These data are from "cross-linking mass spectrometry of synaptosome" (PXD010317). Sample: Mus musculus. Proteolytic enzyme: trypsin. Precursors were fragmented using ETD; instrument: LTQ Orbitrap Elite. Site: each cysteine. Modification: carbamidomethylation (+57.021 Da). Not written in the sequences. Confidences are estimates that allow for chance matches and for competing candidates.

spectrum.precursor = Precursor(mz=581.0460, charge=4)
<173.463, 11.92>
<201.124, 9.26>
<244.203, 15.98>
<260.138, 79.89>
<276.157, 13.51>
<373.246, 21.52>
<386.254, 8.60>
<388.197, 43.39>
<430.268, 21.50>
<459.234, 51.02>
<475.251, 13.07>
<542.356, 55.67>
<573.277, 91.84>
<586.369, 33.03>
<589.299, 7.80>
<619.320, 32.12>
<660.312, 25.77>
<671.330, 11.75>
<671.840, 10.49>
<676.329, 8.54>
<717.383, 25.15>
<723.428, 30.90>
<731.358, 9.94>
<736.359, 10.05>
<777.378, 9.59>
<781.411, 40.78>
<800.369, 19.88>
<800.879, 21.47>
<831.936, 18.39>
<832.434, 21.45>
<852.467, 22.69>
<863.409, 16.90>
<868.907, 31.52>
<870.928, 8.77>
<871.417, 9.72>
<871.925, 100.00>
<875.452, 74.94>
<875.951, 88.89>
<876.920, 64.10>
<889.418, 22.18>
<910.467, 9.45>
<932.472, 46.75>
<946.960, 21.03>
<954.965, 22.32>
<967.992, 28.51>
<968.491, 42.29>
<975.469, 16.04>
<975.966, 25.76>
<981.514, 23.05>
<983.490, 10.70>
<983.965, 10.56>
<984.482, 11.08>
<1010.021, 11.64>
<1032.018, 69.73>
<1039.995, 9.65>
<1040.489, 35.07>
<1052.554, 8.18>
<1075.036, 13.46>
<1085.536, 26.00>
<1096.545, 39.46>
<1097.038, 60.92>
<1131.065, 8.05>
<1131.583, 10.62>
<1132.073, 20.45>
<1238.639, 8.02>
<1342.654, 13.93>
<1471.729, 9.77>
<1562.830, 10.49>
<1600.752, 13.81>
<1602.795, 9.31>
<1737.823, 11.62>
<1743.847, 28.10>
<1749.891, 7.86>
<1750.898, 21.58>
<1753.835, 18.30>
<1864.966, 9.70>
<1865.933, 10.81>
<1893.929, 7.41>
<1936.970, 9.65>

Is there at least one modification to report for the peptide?
None.

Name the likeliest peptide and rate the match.
ILEGRHEEAGQVPQTSNAQEK
How sure: 0.99

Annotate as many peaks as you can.
  244.203 c(2)
  260.138 z(2)
  276.157 y(2)
  373.246 c(3)
  388.197 z(3)
  430.268 c(4)
  459.234 z(4)
  475.251 y(4)
  573.277 z(5)
  586.369 c(5)
  589.299 y(5)
  619.320 c(11)^2
  660.312 z(6)
  671.330 z(13)^2
  676.329 y(6)
  717.383 c(13)^2
  723.428 c(6)
  731.358 c(20)^3
  777.378 y(7)
  781.411 c(14)^2
  800.369 z(15)^2
  831.936 c(15)^2
  832.434 c(15)^2 isotope
  852.467 c(7)
  868.907 z(16)^2
  875.452 c(16)^2
  875.951 c(16)^2 isotope
  889.418 z(8)
  932.472 c(17)^2
  946.960 z(17)^2
  967.992 c(18)^2
  968.491 c(18)^2 isotope
  975.469 z(18)^2
  975.966 z(18)^2 isotope
  981.514 c(8)
  1032.018 c(19)^2
  1039.995 z(19)^2
  1052.554 c(9)
  1085.536 z(10)
  1096.545 c(20)^2
  1097.038 c(20)^2 isotope
  1600.752 z(15)+H
  1749.891 c(16)

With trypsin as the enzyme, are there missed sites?
1, C-terminal to R5.